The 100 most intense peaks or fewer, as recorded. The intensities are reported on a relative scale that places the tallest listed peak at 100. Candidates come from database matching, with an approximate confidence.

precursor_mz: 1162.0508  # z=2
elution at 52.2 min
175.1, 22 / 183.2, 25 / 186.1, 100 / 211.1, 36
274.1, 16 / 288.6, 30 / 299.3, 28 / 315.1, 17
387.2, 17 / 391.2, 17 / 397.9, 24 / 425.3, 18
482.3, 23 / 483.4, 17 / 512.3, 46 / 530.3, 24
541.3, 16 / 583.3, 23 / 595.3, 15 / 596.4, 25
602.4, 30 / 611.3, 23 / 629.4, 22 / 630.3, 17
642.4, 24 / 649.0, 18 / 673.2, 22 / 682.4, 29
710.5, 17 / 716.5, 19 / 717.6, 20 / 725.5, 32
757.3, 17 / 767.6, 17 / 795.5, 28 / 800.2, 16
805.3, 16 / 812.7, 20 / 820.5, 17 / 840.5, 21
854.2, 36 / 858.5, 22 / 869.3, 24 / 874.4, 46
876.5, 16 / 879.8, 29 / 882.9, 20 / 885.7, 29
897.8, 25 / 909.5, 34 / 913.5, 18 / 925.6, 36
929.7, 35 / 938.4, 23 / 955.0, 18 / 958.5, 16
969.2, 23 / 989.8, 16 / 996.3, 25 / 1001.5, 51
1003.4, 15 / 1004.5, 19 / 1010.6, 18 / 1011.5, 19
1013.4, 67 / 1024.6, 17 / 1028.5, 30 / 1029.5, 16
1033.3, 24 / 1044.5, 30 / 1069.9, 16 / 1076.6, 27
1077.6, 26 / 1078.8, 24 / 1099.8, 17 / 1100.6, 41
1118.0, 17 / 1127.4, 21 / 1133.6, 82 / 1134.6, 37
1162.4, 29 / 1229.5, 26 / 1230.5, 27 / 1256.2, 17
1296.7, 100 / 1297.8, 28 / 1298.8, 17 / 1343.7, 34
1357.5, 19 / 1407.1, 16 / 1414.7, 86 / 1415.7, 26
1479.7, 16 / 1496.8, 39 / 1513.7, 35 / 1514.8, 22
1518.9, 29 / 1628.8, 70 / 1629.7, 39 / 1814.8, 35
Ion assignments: y1 +R (175.1), y3 +SY (425.3), y4 +G (482.3), y5 +N (596.4), y6 +E (725.5), y8 +FE (1001.5), y9 +V (1100.6), y10 +E (1229.5), y11 +N (1343.7), y12 +A (1414.7), y13 +V (1513.7), y14 +D (1628.8), y15 +W (1814.8), y17^2 +PI (1013.4), y18^2 +I (1069.9), y19^2 +Q (1133.6), b2 +GQ (186.1), b3 +I (299.3), b8 (909.5), y13-NH3 (1496.8), b10-H2O (1076.6), y12 13C (1415.7), y13 13C (1514.8), y14 13C (1629.7)
Putative peptide: GQIPIWDVANEVFEENGSYR, 99%
Molecular formula: C104H151N27O34
Theoretical neutral mass: 2322.0917 Da
Matched intensity: 35%
Backbone bonds with an ion: 16 of 19
Taxon: Ruminiclostridium cellulolyticum
Precursor neutral mass: 2322.087 Da
Stretches of unproven order: P4-I5, F13-E14, S18-Y19

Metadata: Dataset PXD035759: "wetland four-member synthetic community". Digestion protease: trypsin. Spectra from LTQ Orbitrap Elite, fragmentation method HCD. MS2 resolution: low (0.5 m/z tolerance).